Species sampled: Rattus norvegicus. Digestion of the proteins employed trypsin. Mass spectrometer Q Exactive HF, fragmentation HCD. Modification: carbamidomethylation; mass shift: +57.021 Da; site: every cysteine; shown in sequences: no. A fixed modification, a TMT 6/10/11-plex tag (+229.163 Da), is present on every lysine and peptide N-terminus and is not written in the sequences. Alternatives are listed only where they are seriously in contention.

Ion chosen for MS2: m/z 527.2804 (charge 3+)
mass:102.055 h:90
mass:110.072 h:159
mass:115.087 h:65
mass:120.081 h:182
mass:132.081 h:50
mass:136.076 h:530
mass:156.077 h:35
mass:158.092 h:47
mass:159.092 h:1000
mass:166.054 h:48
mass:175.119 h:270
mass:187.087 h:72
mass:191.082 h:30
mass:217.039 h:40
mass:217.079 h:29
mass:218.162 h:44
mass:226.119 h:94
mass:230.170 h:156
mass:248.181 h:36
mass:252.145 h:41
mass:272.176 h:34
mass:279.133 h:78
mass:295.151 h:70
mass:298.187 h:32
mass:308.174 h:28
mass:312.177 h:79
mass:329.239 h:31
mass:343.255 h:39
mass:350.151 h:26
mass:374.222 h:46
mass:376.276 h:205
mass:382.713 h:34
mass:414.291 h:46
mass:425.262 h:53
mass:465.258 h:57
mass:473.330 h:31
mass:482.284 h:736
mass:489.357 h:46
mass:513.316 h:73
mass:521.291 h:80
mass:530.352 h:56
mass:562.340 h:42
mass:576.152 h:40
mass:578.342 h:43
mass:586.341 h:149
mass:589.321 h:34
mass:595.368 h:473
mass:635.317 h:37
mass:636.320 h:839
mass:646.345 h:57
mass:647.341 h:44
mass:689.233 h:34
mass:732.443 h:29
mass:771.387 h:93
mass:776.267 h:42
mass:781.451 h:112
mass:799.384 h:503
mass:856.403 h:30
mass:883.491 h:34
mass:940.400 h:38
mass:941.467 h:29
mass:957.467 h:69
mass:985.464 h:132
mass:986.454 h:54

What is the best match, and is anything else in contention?
GSFDYWIGLHR - 99%

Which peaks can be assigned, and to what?
110.07 immonium H; 120.08 immonium F; 136.08 immonium Y; 158.09 y1-NH3; 159.09 immonium W; 175.12 y1; 230.17 whole tag; 295.15 y2-NH3; 298.19 y5(2+); 308.17 internal GLH; 312.18 y2; 350.15 internal YW; 374.22 b2; 382.71 y6-NH3(2+); 425.26 y3; 465.26 y4-NH3; 482.28 y4; 521.29 b3; 578.34 y5-NH3; 595.37 y5; 636.32 b4; 771.39 a5; 781.45 y6; 799.38 b5; 957.47 a6; 985.46 b6

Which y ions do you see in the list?
y1, y2, y3, y4, y5 and y6.

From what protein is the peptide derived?
C-type lectin domain family 2 member D11 (Clec2d11, Q0H8B9), residues 132 to 142 (shared; other genes: 1).